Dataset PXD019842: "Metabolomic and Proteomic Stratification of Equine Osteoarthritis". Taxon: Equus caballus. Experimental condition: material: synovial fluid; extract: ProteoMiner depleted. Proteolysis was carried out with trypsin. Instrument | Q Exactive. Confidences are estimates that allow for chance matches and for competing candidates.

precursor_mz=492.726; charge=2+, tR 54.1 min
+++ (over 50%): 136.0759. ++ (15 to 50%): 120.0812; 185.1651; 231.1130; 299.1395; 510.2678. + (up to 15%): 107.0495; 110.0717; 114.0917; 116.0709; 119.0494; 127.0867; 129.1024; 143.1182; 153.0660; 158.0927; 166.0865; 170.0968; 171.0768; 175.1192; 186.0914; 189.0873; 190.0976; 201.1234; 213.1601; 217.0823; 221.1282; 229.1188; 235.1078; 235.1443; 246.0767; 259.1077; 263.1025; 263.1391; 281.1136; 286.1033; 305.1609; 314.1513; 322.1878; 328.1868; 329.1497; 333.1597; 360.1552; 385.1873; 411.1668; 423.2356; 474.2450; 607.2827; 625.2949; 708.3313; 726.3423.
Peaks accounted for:
imm F	120.0812
y4	510.2678
a2	231.1130
y1	175.1192
y5	625.2949
y3	423.2356
y2	322.1878
b2	259.1077
y2-NH3	305.1609
y6	726.3423
y5-H2O	607.2827
y1-NH3	158.0927
y6-H2O	708.3313
b3	360.1552
Call: (pyro)-QFTDSTFR
Conf.: 0.99
Close rivals: -
Modifications: cyclisation to pyroglutamate on the N-terminus | Molecular formula: C44H61N11O15 | Theoretical neutral mass: 983.4349 Da | Protein's organism: Equus caballus | Measured neutral mass: 983.437 Da | Stretches of unproven order: Q1-F2